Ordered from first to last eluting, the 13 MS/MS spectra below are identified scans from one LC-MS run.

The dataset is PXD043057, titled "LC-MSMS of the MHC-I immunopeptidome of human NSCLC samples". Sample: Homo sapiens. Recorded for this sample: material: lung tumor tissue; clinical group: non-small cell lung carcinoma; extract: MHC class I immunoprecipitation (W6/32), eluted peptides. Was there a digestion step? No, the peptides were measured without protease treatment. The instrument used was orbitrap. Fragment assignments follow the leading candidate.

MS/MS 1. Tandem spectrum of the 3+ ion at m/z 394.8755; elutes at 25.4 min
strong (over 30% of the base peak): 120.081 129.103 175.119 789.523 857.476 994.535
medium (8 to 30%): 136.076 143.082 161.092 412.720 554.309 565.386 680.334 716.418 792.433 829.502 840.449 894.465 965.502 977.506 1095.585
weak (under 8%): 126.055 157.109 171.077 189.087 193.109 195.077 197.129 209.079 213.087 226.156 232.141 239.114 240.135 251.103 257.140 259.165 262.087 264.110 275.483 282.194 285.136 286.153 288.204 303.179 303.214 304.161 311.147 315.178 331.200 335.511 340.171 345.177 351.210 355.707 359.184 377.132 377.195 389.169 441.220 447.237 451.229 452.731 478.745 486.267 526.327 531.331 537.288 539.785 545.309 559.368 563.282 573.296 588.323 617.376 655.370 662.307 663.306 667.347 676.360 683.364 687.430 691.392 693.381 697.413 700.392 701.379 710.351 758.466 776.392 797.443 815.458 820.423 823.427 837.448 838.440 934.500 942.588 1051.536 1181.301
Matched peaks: y7 (994.54); y6 (857.48); y1 (175.12); imm F (120.08); y7-NH3 (977.51); y6-NH3 (840.45); y8 (1095.59); y4 (554.31); a2 (161.09); y3 (441.22); internal HF-CO (257.14); b2-H2O (171.08); y2 (304.16); y5^2+ (355.71); y5-NH3 (693.38); b2 (189.09); y1-H2O (157.11); internal TH (239.11); internal HF (285.14); y2-H2O (286.15); y8-NH3^2+ (539.79)
Call: STHFRIHER (confidence 0.99)

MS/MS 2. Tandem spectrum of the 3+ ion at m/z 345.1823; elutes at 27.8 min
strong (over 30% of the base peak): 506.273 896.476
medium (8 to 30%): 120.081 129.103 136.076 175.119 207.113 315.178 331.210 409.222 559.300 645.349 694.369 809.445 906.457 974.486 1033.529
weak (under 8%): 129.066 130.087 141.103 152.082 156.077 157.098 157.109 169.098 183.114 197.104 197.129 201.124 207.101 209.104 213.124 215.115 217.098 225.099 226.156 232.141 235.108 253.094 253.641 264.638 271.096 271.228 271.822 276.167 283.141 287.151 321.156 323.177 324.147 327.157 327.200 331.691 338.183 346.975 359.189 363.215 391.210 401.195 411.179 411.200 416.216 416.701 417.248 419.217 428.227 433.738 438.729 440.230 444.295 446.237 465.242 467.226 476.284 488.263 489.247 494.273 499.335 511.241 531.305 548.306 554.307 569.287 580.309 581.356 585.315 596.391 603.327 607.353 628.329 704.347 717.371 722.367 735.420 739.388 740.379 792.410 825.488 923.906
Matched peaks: y7 (896.48); y4 (506.27); y1 (175.12); imm Y (136.08); internal SF-CO (207.11); p (1033.53); imm F (120.08); y6 (809.45); y5-NH3 (645.35); y3 (409.22); y2 (338.18); y3-H2O (391.21); b2 (225.10); y2-NH3 (321.16); y4-NH3 (489.25); y4^2+ (253.64); internal PA (169.10); y5-NH3^2+ (323.18); internal SF (235.11); y5^2+ (331.69); a2 (197.10); y1-H2O (157.11); internal PA-CO (141.10); b4-NH3 (511.24); internal SF-H2O (217.10); y6-NH3 (792.41); y4-H2O (488.26); b4^2+ (264.64); y7-NH3^2+ (440.23)
Call: HSFRPAYR (confidence 0.99)
Probably mixed in: NGKQIYVGR, charge 3, m/z 345.53; its peaks: y2 (232.14); y3 (331.21); b4 (428.23); y4 (494.27); y6 (735.42)

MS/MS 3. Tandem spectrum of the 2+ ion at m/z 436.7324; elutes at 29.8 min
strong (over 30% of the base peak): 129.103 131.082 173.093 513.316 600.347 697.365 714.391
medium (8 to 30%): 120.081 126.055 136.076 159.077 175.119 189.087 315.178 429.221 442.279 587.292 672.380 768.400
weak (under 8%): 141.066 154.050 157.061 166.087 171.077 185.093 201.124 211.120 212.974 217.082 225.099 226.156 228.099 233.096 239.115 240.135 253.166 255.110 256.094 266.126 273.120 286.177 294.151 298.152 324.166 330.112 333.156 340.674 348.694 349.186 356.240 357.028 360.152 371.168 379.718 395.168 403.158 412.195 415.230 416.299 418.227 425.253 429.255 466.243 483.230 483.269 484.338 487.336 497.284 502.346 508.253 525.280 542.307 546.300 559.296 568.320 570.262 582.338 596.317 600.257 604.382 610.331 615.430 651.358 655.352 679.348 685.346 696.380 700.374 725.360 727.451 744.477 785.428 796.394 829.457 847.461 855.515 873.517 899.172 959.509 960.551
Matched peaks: y7 (714.39); a2 (131.08); y6 (600.35); y2 (173.09); y5 (513.32); y7-NH3 (697.37); b2 (159.08); b6 (587.29); internal NSAR (429.22); y8-NH3 (768.40); internal SAR (315.18); y4 (442.28); a7 (672.38); y8 (785.43); y7-H2O (696.38); b6-NH3 (570.26); b3 (273.12); b3-H2O (255.11); a6 (559.30); y7-H2O^2+ (348.69); b2-H2O (141.07); y6-H2O (582.34); y3 (286.18); b3-NH3 (256.09); y7-NH3^2+ (349.19); b4 (360.15); b7 (700.37); y4-NH3 (425.25); b6^2+ (294.15)
Call: SANSARLPG (confidence 0.99)

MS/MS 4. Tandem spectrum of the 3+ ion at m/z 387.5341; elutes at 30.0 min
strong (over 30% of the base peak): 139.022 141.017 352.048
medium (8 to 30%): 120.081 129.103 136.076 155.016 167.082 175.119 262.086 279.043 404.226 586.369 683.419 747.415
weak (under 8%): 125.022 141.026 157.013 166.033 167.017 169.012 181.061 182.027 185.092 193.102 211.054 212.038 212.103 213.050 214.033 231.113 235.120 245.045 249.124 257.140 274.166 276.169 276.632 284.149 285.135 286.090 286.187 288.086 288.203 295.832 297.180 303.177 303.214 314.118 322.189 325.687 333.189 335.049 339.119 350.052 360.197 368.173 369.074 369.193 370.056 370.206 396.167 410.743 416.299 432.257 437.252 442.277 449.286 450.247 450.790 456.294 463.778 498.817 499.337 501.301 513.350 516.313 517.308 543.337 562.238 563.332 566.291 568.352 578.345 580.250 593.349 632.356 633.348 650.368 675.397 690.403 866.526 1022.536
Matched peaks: y6-CH4SO (683.42); y1 (175.12); y5-CH4SO (586.37); y6 (747.42); imm F (120.08); y5 (650.37); y2 (303.21); y3 (416.30); a2 (249.12); y4-CH4SO (499.34); b3-H2O (396.17); y4 (563.33); y5^2+ (325.69); y5-H2O (632.36); b5-H2O (580.25); y2-NH3 (286.19)
Call: EFHPSM[+15.9949]IKR (confidence 0.90)

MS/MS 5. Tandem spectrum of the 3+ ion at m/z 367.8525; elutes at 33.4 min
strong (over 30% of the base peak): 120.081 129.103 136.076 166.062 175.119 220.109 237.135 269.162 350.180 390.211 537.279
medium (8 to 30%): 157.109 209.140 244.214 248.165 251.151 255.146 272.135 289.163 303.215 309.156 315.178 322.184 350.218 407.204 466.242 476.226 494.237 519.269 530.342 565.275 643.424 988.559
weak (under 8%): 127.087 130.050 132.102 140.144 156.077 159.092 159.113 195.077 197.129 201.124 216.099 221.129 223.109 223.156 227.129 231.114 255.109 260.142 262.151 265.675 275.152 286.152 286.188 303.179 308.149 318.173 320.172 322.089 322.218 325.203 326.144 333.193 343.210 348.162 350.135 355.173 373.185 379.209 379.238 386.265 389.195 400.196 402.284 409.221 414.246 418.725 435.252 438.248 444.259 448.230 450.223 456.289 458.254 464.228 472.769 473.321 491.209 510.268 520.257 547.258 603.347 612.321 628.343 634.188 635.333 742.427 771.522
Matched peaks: imm F (120.08); y4 (537.28); y3 (390.21); y1 (175.12); imm Y (136.08); b4 (494.24); b4-H2O (476.23); b5 (565.28); a4 (466.24); y4-H2O (519.27); y2 (289.16); y1-H2O (157.11); b3 (407.20); y2-NH3 (272.14); b2 (320.17); b3-H2O (389.20); y3-NH3 (373.19); a3 (379.21); y4-NH3 (520.26); b6-NH3^2+ (348.16)
Call: RYSSAFTNR (confidence 0.99)
Probably mixed in: EAMKLGAVKR, charge 3, m/z 368.22; its peaks: y2 (303.22); y3 (402.28); y4 (473.32); y5 (530.34); y6 (643.42); y7 (771.52)

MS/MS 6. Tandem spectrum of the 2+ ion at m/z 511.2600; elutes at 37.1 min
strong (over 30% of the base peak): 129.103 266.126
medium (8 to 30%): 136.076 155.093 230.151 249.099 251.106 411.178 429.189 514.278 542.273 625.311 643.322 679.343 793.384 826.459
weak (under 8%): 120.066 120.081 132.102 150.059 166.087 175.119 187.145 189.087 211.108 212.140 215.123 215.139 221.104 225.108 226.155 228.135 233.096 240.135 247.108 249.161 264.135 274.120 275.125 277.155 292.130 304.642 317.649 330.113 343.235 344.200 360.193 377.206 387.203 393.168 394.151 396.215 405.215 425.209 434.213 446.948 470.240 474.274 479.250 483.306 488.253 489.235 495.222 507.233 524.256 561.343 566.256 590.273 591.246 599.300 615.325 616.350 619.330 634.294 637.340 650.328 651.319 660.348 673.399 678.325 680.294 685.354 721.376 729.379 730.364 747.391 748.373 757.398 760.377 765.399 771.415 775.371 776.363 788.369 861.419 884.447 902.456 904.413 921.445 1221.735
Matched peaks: b2 (266.13); b3 (429.19); b3-H2O (411.18); b4 (542.27); b2-NH3 (249.10); b5-H2O (625.31); imm Y (136.08); a4 (514.28); b5 (643.32); y2 (251.11); internal QYI (405.22); y1 (120.07); b7 (902.46); b6 (771.42); y2-H2O (233.10); b6-H2O^2+ (377.21); a5 (615.33); internal ITKM (474.27); internal ITK (343.24)
Call: HQYITKMT (confidence 0.99)

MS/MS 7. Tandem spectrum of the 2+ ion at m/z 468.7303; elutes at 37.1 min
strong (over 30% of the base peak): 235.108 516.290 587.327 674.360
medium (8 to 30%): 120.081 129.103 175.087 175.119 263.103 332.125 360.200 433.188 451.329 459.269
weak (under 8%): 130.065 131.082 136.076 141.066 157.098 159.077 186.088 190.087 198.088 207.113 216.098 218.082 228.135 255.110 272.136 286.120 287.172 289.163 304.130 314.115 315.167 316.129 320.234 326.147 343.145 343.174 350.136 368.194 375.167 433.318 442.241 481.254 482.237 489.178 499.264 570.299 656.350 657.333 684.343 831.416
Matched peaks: a2 (235.11); y7 (674.36); y5 (516.29); y6 (587.33); imm F (120.08); b3-H2O (332.13); y3 (360.20); b2 (263.10); y1 (175.12); internal GV-CO (129.10); y4 (459.27); y2-NH3 (272.14); internal SA-CO (131.08); y3-NH3 (343.17); internal SAGV (315.17); y7-NH3 (657.33); internal SAG (216.10); internal SA (159.08); y7-H2O (656.35); b3 (350.14); internal AGV (228.14); y2 (289.16); y5-NH3 (499.26); internal AN (186.09); internal GV (157.10); y6-NH3 (570.30); internal SAG-H2O (198.09); y4-NH3 (442.24); internal SA-H2O (141.07)
Call: DFSAGVANR (confidence 0.99)

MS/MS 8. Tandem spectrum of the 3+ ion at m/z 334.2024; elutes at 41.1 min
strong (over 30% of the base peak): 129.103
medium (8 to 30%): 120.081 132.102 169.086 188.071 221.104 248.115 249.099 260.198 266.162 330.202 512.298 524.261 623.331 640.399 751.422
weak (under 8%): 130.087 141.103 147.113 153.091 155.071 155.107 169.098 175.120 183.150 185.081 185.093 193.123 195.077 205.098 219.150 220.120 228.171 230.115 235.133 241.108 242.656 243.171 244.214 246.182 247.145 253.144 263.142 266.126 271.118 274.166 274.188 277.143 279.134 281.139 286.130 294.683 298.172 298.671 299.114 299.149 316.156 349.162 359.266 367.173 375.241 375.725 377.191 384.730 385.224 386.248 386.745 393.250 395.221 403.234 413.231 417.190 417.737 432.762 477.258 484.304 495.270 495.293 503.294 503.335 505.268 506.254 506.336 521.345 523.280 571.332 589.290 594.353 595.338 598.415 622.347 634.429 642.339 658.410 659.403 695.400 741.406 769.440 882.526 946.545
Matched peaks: y2 (260.20); imm F (120.08); y1 (132.10); y7-NH3 (882.53); b4 (495.27); b5 (642.34); y2-NH3 (243.17); y5 (634.43); y3 (359.27); b3-H2O (349.16); b3 (367.17); b2 (230.12); y4 (506.34); b4-H2O (477.26); y6^2+ (386.25); b6 (741.41)
Call: TQHKFVKI (confidence 0.99)

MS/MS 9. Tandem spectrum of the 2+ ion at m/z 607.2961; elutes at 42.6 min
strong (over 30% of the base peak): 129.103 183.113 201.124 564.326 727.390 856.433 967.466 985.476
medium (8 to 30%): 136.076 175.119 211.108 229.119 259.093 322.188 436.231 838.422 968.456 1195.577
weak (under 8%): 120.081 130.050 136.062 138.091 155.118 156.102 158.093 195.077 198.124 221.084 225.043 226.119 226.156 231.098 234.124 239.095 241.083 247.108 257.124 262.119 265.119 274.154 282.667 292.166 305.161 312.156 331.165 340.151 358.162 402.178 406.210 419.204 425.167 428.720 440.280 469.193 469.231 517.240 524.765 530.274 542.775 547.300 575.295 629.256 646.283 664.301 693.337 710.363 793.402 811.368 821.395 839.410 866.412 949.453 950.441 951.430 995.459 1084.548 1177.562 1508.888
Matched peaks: y7 (985.48); a2 (201.12); y5 (727.39); y6 (856.43); y4 (564.33); y7-H2O (967.47); y3 (436.23); y6-H2O (838.42); imm Y (136.08); y1 (175.12); b2 (229.12); b2-H2O (211.11); internal EE (259.09); y2 (322.19); y7-NH3 (968.46); b3-H2O (340.15); internal EE-H2O (241.08); y5-NH3 (710.36); imm F (120.08); internal YK (292.17); y4-NH3 (547.30); y3-NH3 (419.20); internal EE-CO (231.10); y6-NH3 (839.41); b3 (358.16); y8 (1084.55); y8^2+ (542.78); y1-NH3 (158.09); internal NF-CO (234.12); internal NF (262.12); y2-NH3 (305.16); y6^2+ (428.72); internal YKN (406.21); b4-H2O (469.19); y4^2+ (282.67); y4-NH3^2+ (274.15)
Call: EVEEYKNFR (confidence 0.99)

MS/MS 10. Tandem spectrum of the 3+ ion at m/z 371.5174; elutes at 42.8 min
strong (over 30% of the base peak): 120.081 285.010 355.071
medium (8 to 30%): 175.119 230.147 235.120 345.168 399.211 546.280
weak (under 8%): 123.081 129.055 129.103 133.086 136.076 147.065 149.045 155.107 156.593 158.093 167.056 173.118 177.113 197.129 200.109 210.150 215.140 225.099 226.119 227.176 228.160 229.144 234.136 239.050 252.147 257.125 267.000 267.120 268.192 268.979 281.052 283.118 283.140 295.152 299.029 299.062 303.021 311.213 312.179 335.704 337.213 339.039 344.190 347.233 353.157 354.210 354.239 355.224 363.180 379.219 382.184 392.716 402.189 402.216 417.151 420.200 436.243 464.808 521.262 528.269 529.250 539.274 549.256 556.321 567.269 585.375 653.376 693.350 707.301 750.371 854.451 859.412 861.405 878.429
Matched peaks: imm F (120.08); y3 (399.21); y1 (175.12); y4 (546.28); b3-H2O (345.17); b2 (235.12); b4 (420.20); y6 (750.37); y2 (312.18); b5 (567.27); b4-H2O (402.19); internal PQG (283.14); y7 (878.43); a5 (539.27); b3 (363.18); b5-H2O (549.26); y3-NH3 (382.18); y2-NH3 (295.15); y5 (693.35); y2^2+ (156.59); y7-NH3 (861.41); y3^2+ (200.11); y1-NH3 (158.09); y4-NH3 (529.25); y4-H2O (528.27)
Call: HPQGFFSHR (confidence 0.99)

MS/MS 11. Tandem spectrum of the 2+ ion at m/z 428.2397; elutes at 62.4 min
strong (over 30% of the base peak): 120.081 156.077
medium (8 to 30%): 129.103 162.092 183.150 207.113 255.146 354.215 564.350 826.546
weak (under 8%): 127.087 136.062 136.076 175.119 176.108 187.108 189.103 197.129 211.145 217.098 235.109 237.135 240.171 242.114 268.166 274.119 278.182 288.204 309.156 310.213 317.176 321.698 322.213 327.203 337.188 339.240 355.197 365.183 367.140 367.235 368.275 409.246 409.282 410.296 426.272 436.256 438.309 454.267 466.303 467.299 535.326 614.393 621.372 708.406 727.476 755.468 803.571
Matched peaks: imm F (120.08); y1 (156.08); a2 (207.11); y2 (255.15); y5 (564.35); y3 (354.22); internal PI-CO (183.15); internal GPI (268.17); internal GPIV (367.24); y4 (467.30); internal SGPI (355.20); internal PIV (310.21); internal PI (211.15); b2-H2O (217.10); y6 (621.37); y7 (708.41); b2 (235.11); internal SGP (242.11); y2-H2O (237.14); b3-H2O (274.12); internal PIVV (409.28)
Call: FSGPIVVH (confidence 0.99)

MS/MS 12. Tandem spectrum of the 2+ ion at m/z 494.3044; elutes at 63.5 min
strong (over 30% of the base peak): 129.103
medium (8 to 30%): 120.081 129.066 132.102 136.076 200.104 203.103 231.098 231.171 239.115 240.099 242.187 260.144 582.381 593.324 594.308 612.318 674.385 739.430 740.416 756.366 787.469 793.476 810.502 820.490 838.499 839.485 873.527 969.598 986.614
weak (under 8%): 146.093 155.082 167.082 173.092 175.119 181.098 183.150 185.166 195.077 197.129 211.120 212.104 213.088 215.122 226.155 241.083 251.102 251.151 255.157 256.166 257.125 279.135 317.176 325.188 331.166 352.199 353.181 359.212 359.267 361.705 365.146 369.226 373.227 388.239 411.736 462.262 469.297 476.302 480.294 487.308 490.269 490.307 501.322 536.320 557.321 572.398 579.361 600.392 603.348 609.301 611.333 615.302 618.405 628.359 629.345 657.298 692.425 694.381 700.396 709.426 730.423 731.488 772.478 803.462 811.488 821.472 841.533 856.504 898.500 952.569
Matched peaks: b6-H2O (739.43); b7-H2O (838.50); y1 (132.10); b5-NH3 (612.32); b2-H2O (239.12); b2-NH3 (240.10); b7-NH3 (839.49); b6-NH3 (740.42); y2 (231.17); internal KMK (388.24); b7 (856.50); internal MKV (359.21); b4-H2O (480.29); y5 (618.41); internal KMKV (487.31); b3-H2O (352.20); b2 (257.13); b5 (629.35); y3 (359.27); internal LKMK (501.32); y6 (731.49); b3-NH3 (353.18); internal LKM (373.23); b5-H2O (611.33); y4 (490.31)
Call: QQLKMKVI (confidence 0.99)

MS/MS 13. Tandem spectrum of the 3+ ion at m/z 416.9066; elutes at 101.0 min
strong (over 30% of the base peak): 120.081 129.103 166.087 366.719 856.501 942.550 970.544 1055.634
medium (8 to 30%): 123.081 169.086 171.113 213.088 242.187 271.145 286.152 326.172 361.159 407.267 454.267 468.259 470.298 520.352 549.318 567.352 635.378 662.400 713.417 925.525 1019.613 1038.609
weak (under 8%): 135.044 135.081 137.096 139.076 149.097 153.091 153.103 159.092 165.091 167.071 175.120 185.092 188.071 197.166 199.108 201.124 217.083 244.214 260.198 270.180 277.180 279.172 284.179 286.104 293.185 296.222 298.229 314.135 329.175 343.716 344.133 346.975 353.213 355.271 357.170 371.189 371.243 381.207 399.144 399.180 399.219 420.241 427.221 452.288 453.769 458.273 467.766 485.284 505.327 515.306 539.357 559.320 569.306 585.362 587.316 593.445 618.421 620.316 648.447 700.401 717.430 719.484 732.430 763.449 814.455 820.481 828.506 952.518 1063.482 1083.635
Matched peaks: imm F (120.08); b8 (970.54); b7 (856.50); a9 (1055.63); y1 (166.09); a8 (942.55); b2 (286.15); y5 (662.40); b4-H2O (468.26); y4 (549.32); b5 (587.32); a3 (371.24); y6 (763.45); b6 (700.40); a7 (828.51); y2 (279.17); b5-H2O (569.31); a5 (559.32); b9 (1083.64); internal STLR (458.27); internal TLRN (485.28); b7-NH3^2+ (420.24)
Call: RELSTLRNLF (confidence 0.99)